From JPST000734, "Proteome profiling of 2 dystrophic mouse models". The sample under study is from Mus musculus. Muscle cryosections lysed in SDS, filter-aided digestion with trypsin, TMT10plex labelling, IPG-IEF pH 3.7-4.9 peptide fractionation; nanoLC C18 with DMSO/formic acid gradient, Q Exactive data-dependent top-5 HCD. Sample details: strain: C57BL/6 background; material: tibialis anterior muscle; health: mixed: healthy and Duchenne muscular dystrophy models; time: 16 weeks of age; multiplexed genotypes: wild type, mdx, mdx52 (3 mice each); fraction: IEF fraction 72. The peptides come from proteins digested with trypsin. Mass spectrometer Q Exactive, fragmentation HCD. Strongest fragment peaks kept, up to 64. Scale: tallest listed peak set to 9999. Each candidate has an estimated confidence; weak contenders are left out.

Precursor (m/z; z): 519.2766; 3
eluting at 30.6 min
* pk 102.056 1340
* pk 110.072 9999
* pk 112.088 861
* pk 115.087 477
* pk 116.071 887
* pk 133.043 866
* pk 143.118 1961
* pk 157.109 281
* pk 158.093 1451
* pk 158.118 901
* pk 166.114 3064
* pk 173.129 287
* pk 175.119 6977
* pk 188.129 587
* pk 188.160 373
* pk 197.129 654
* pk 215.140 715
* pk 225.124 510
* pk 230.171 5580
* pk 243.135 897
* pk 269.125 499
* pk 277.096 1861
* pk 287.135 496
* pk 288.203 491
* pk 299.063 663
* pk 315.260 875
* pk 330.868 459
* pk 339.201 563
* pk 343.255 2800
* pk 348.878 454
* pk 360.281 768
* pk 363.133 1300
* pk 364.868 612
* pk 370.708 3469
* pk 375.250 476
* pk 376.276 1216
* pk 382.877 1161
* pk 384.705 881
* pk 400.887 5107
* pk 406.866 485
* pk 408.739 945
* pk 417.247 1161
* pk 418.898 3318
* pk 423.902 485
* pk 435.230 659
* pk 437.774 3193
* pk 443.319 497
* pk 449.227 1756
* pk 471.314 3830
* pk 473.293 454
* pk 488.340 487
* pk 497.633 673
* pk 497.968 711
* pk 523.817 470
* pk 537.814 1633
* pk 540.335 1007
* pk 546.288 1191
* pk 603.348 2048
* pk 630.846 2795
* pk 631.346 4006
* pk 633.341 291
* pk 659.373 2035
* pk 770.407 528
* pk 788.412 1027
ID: [+229.1629]-LQC[+57.0215]HEIELER
Confidence: very high, 99%
Modified residues: a TMT 6/10/11-plex tag on the N-terminus and carbamidomethylation on C3 | Molecular formula: C63[13C]4H111N18[15N]O21S | Precursor error: +3.4 ppm | Share of listed intensity explained: 53% | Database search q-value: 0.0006 | Protein match: Rho GTPase-activating protein 42 (Arhgap42, B2RQE8) | Location: 22-31 | Protein's organism: Mus musculus | Order not shown by the fragments: L8-E9
Fragment ions: 102.06 E immonium, 110.07 H immonium, 112.09 R-NH3 immonium, 133.04 C(cam) immonium, 157.11 y1-H2O, 158.09 y1-NH3, 175.12 y1, 215.14 int(EI-CO), 225.12 int(EI-H2O), 230.17 tag ion, 243.14 int(EI), 287.14 y2-NH3, 315.26 a1, 343.26 b1, 384.71 b4 2+, 417.25 y3, 443.32 a2, 449.23 b5 2+, 471.31 b2, 546.29 y4, 603.35 a3, 631.35 b3, 659.37 y5, 770.41 y6-H2O, 788.41 y6